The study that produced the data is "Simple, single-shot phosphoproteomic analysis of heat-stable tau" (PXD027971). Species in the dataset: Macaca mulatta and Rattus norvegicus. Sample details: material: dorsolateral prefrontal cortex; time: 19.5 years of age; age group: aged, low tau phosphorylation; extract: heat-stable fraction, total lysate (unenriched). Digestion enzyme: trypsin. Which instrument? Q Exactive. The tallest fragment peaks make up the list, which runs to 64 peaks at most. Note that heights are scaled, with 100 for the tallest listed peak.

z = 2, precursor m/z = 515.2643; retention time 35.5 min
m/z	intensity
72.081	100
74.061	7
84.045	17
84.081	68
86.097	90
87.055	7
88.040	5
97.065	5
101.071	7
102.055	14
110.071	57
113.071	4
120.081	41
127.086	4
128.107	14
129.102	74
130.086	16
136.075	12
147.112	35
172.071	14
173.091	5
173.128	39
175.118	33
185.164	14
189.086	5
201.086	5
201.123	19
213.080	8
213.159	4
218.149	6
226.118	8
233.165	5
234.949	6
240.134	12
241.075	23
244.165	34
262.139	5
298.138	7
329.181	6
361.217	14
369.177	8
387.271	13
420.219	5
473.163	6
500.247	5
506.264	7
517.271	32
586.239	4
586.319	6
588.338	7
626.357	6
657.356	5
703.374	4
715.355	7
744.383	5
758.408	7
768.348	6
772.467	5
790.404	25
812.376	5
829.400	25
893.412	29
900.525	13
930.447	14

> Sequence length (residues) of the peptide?
Number of residues: 9.

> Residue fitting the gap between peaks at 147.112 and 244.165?
The step is 97.053; proline (P) has residue mass 97.053 and matches it.

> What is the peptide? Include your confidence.
VTNEDNLPK - firm

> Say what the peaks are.
72.081: immonium V, 74.061: immonium T, 84.045: immonium E-H2O, 84.081: immonium K-NH3, 86.097: immonium L/I, 87.055: immonium N, 88.040: immonium D, 102.055: immonium E, 129.102: y1-H2O+, 130.086: y1-NH3+, 147.112: y1+, 173.128: a2+, 201.123: b2+, 244.165: y2+, 298.138: b3-NH3+, 473.163: int NEDN, 506.264: precursor-H2O++, 586.319: y5+, 715.355: y6+, 768.348: b7-H2O+, 812.376: y7-NH3+, 829.400: y7+, 930.447: y8+

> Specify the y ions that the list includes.
y1, y2, y5, y6, y7 and y8.

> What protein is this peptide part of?
Cortactin-binding protein 2 (CTTNBP2, A0A1D5RIS6, Macaca mulatta), residues 597 to 605 (not unique: other genes encoding it, 1).